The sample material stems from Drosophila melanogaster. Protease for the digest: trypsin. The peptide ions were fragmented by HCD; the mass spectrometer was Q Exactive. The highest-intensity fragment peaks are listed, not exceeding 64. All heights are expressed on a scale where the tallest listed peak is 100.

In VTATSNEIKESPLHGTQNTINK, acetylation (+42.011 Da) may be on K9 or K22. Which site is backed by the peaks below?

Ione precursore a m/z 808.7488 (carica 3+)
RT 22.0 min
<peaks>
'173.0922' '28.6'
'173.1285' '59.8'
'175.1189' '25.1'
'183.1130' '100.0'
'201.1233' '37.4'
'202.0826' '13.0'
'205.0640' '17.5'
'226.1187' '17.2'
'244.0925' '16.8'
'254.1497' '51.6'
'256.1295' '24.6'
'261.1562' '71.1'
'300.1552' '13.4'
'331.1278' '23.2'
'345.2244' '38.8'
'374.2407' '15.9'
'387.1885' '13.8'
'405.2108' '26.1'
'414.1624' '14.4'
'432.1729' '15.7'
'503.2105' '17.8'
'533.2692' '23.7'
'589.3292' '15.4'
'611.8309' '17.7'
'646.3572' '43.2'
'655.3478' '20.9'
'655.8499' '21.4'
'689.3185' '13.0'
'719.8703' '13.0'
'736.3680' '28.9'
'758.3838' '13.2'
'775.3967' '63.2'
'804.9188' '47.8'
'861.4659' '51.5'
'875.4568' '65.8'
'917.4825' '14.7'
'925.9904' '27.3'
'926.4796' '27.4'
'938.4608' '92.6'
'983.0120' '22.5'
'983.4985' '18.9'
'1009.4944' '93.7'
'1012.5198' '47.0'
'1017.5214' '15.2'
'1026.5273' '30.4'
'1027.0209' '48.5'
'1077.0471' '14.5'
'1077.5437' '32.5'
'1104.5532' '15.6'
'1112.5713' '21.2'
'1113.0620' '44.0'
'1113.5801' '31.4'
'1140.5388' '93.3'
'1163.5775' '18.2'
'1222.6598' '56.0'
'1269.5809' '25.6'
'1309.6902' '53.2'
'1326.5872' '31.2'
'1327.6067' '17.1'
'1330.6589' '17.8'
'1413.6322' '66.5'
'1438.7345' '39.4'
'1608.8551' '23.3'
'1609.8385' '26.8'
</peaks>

The site is K9, that is, VTATSNEIK[+42.0106]ESPLHGTQNTINK. Looking at y2 at 261.1562, b14^2 at 775.3967 and y8 at 875.4568, the match is with K9, not with K22.

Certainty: 99%
Fragment assignments: b2-H2O at 183.1130; y2 at 261.1562; y8 at 875.4568; b14^2 at 775.3967; a2 at 173.1285; y11 at 1222.6598; y12 at 1309.6902; b3-H2O at 254.1497; y15^2 at 861.4659; y18^2+i at 1027.0209; y14^2 at 804.9188; y9 at 1012.5198; y13 at 1438.7345; b2 at 201.1233; y19^2+i at 1077.5437; y18^2 at 1026.5273; int. TA at 173.0922; y16^2 at 925.9904; y14 at 1608.8551; int. SNE at 331.1278; y17^2 at 983.0120; y12^2+i at 655.8499; y20^2 at 1112.5713; y12^2 at 655.3478; y11^2 at 611.8309; int. NE at 244.0925; y3 at 374.2407; int. TSNE at 432.1729; y5 at 589.3292; y18-H2O^2 at 1017.5214; y16-NH3^2 at 917.4825; y19^2 at 1077.0471; int. K[+42.0106]ES at 387.1885; int. K[+42.0106]E at 300.1552; int. SN at 202.0826; y13^2 at 719.8703